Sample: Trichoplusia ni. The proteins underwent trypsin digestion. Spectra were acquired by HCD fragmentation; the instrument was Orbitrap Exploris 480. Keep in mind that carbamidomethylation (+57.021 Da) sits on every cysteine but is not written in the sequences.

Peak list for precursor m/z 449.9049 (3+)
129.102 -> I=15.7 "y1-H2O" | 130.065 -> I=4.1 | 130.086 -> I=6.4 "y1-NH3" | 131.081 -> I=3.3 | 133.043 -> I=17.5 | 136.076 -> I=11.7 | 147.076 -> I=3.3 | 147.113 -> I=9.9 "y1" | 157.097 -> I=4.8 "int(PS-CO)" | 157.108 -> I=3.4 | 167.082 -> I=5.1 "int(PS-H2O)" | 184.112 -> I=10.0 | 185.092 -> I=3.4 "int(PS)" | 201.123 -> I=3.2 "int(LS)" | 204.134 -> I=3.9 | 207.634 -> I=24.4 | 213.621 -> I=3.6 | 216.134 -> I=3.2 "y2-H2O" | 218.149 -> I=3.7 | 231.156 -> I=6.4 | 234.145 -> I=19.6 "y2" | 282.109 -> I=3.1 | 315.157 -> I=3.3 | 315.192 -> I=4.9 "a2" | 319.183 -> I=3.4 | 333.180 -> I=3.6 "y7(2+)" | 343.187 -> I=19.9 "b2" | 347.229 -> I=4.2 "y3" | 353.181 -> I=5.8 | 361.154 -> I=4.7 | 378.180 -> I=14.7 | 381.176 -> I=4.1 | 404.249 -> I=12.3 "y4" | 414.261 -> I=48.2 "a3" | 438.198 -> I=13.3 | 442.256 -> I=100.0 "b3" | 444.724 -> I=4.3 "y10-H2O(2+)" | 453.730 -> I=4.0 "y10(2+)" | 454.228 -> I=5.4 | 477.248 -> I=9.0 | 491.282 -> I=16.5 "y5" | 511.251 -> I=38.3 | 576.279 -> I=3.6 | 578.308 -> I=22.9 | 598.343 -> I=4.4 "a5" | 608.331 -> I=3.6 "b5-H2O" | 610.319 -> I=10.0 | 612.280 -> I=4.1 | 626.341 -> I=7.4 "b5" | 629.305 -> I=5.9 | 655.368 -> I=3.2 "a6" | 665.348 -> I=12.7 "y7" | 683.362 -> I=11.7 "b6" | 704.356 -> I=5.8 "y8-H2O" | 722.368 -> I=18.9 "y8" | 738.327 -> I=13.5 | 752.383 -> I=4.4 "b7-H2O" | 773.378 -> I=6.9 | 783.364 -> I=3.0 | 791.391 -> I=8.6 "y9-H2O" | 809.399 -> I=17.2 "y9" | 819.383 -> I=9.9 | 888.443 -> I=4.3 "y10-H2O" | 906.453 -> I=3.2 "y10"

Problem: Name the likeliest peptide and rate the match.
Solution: RWVPSGSSSGLSK (99%)